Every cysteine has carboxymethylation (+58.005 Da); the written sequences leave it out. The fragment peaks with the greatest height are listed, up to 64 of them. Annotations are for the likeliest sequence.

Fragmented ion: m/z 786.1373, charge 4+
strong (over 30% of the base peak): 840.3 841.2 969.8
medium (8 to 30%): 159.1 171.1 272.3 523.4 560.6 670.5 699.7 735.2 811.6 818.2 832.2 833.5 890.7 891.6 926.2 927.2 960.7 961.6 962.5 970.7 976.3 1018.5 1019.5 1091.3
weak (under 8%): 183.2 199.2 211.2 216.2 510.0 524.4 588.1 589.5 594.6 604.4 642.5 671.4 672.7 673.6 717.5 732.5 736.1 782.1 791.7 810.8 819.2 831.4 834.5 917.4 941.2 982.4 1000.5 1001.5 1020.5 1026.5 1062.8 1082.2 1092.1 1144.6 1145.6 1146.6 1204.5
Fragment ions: -
Assignment: none found

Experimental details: Protease used: trypsin. Fragment spectra were generated by HCD and measured on Orbitrap Fusion Lumos. Expect fragment mass errors of up to 0.5 m/z.